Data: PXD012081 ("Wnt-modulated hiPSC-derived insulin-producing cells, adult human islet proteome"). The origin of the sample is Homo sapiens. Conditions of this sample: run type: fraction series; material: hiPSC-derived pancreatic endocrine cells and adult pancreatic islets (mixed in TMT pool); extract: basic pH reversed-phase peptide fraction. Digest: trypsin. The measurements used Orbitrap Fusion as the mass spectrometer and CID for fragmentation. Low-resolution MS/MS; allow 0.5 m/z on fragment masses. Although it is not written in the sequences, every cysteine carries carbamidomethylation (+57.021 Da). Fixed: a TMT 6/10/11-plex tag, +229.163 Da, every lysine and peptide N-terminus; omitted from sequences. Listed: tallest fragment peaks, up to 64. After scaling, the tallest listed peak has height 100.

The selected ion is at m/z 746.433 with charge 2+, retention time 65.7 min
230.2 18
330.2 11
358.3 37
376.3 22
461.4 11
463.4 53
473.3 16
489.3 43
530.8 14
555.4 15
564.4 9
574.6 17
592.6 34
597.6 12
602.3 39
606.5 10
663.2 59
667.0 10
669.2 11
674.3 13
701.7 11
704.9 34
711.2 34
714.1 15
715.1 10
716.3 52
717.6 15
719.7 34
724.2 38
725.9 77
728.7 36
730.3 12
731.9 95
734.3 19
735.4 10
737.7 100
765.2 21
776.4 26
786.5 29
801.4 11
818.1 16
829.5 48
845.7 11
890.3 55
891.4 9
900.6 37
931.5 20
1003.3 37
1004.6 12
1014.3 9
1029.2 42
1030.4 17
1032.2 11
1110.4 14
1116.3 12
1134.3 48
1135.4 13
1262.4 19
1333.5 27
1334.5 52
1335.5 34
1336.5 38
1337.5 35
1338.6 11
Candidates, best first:
1. QMINLAESK (secure, 99%)
PTMs: only the fixed ones; Calculated monoisotopic mass: 1490.8532 Da; Bond coverage: 8 of 8; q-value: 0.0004; Source protein: MORC family CW-type zinc finger protein 3 (MORC3, Q14149); Protein positions: 155-163; Organism: Homo sapiens; Measured neutral mass: 1490.851 Da; Residues the ladder does not order: none
Explained peaks: 737.7 (precursor-H2O(2+)) | 663.2 (y4) | 890.3 (y6) | 463.4 (y2) | 716.3 (b4) | 829.5 (b5) | 489.3 (b2) | 602.3 (b3) | 358.3 (b1) | 1003.3 (y7) | 900.6 (b6) | 776.4 (y5) | 376.3 (y1) | 330.2 (a1) | 461.4 (a2) | 891.4 (y6 iso1)